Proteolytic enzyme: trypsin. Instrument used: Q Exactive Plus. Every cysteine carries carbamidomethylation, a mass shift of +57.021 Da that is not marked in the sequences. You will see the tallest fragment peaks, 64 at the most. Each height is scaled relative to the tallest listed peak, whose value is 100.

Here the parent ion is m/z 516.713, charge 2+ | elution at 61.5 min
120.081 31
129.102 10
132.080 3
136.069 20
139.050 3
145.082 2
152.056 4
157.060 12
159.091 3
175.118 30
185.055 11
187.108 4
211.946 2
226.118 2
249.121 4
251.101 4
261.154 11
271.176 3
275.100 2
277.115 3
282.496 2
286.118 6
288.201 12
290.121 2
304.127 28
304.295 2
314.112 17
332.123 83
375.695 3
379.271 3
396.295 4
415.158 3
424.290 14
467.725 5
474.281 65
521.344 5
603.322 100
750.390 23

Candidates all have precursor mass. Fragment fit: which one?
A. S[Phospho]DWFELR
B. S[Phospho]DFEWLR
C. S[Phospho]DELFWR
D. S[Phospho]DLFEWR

Option: B; peptide: S[Phospho]DFEWLR.

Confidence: confident, 99%
Peak labels: [(603.32, "y_4"), (332.12, "b_3-98"), (474.28, "y_3"), (120.08, "immonium F"), (175.12, "y_1"), (750.39, "y_5"), (288.20, "y_2"), (185.06, "b_2-98"), (467.73, "precursor-98^2"), (249.12, "internal-FE-28"), (277.12, "internal-FE"), (159.09, "immonium W"), (271.18, "y_2-17"), (375.70, "y_5^2")]